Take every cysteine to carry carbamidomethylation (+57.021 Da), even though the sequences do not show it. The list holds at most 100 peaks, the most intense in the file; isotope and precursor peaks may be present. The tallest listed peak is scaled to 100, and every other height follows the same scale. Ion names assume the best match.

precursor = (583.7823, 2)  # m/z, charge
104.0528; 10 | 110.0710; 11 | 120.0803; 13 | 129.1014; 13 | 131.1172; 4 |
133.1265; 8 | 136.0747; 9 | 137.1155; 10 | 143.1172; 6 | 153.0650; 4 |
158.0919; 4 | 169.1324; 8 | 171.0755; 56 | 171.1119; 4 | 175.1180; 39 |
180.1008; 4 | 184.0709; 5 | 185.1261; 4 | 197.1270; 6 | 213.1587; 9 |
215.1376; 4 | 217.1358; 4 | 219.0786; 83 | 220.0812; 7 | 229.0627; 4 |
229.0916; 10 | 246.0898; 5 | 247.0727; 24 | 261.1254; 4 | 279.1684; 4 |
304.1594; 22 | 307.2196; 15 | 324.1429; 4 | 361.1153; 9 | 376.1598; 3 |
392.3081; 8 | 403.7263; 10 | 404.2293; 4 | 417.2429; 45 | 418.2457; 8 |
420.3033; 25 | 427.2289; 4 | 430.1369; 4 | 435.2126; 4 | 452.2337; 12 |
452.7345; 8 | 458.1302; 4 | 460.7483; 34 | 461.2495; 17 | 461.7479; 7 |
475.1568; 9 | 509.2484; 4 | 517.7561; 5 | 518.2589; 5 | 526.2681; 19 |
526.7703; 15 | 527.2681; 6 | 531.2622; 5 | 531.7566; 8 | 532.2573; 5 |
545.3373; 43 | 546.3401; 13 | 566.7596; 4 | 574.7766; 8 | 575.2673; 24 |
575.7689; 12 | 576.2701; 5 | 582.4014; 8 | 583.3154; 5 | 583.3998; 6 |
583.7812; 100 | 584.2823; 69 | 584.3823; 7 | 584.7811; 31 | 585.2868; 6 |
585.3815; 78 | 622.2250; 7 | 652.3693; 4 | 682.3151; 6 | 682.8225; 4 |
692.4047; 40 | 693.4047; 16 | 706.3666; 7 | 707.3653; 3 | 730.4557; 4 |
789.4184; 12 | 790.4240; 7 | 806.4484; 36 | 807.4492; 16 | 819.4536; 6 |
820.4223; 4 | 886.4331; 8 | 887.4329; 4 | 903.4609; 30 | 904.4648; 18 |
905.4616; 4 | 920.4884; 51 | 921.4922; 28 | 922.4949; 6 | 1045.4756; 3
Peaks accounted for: 175.1180 y1, 304.1594 y2, 417.2429 y3, 545.3373 y4, 692.4047 y5, 806.4484 y6, 403.7263 y6^2+, 920.4884 y7, 460.7483 y7^2+, 526.2681 y8^2+, 247.0727 b2, 361.1153 b3, 475.1568 b4, 622.2250 b5, 158.0919 y1-NH3, 789.4184 y6-NH3, 903.4609 y7-NH3, 452.2337 y7-NH3^2+, 517.7561 y8-NH3^2+, 229.0627 b2-H2O, 458.1302 b4-NH3, 219.0786 a2, 574.7766 precursor-H2O^2+, 575.2673 precursor-NH3^2+, 583.7812 precursor^2+, 229.0916 int. NN, 246.0898 int. MN, 376.1598 int. NNF, 104.0528 immonium M, 120.0803 immonium F, 220.0812 a2 iso1, 404.2293 y6^2+ iso1, 418.2457 y3 iso1, 452.7345 y7-NH3^2+ iso1, 461.2495 y7^2+ iso1, 461.7479 y7^2+ iso2, 518.2589 y8-NH3^2+ iso1, 526.7703 y8^2+ iso1, 527.2681 y8^2+ iso2, 546.3401 y4 iso1, 575.7689 precursor-NH3^2+ iso1, 576.2701 precursor-NH3^2+ iso2, 584.2823 precursor^2+ iso1, 584.7811 precursor^2+ iso2, 585.2868 precursor^2+ iso3, 693.4047 y5 iso1, 790.4240 y6-NH3 iso1, 807.4492 y6 iso1, 904.4648 y7-NH3 iso1, 905.4616 y7-NH3 iso2, 921.4922 y7 iso1, 922.4949 y7 iso2
Candidate sequences:
  DMNNFKLER | near certain, 99%
Modified residues: none; Molecular formula: C49H79N15O16S; Theoretical neutral mass: 1165.5550 Da; Precursor mass error: -4.2 ppm; Explained intensity: 71%; Protein match: Lysine-specific demethylase 5B (KDM5B, Q9UGL1); Protein's organism: Homo sapiens; Measured neutral mass: 1165.550 Da; Residues whose order the peaks leave open: none

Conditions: The material is from Homo sapiens. Experimental condition: extract: whole proteome; method: triplex SILAC (light/medium/heavy), basic reversed-phase fractionation, Q Exactive; silac mix: light lenalidomide 1 uM, medium lenalidomide 10 uM, heavy DMSO; fraction: 22. Digestion protease: trypsin. Fragmentation: HCD.